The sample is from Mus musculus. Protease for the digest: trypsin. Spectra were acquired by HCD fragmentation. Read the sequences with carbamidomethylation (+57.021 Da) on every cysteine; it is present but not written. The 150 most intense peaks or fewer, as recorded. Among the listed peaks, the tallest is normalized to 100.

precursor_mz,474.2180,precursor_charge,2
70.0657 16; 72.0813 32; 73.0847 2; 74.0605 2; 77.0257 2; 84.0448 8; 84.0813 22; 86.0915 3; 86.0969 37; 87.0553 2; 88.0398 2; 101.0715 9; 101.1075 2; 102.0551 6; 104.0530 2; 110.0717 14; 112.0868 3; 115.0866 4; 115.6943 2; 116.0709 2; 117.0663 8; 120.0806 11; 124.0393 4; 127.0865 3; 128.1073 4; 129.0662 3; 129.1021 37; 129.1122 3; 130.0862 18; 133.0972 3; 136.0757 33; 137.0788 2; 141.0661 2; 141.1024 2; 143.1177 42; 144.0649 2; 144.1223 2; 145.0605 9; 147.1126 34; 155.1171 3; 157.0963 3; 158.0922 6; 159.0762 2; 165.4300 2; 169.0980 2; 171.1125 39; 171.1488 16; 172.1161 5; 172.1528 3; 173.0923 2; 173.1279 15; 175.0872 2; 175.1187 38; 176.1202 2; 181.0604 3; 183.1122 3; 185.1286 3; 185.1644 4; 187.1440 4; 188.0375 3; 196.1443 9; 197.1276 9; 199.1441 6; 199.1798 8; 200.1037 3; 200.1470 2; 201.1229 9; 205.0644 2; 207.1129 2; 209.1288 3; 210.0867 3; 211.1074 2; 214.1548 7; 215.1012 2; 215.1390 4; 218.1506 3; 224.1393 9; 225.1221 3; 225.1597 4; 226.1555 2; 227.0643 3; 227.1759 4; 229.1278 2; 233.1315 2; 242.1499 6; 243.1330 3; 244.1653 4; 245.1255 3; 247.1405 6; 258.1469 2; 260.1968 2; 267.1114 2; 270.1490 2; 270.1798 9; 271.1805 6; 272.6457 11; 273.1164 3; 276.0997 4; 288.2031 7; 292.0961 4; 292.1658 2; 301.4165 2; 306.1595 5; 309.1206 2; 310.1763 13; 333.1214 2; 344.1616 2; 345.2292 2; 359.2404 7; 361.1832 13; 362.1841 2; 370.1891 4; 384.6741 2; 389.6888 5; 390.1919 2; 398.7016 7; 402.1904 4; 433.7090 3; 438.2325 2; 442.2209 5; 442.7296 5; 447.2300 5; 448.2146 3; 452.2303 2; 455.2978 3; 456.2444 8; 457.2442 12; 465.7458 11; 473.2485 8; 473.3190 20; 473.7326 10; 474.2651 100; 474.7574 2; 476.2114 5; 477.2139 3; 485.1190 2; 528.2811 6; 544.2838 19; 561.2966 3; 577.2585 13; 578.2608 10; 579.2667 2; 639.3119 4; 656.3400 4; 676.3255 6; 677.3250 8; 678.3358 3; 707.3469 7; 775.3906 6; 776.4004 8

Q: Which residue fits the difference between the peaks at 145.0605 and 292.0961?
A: gap=147.0356; residue=methionine (M) with oxidation; residue mass=147.0354

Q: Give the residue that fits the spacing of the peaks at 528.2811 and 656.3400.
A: It works out to 128.0589, which fits glutamine (Q) (residue mass 128.0586).

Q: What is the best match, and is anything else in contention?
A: SGM[Oxidation]QAFYK, high

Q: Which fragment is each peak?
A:
- 84.0448: Imm-Q-NH3
- 84.0813: Imm-K-NH3
- 101.0715: Imm-Q
- 101.1075: Imm-K
- 104.0530: Imm-M
- 117.0663: a2
- 120.0806: Imm-F
- 129.1021: y1-H2O
- 130.0862: y1-NH3
- 136.0757: Imm-Y
- 137.0788: Imm-Y isotope
- 145.0605: b2
- 147.1126: y1
- 292.0961: b3
- 292.1658: y2-H2O
- 310.1763: y2
- 370.1891: y6-CH4SO++
- 402.1904: y6++
- 442.2209: p-CH4SO++
- 457.2442: y3
- 528.2811: y4
- 639.3119: y5-NH3
- 656.3400: y5

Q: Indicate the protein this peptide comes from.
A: Hephaestin (Heph, Q9Z0Z4), residues 355 to 362.

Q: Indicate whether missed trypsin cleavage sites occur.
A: Zero.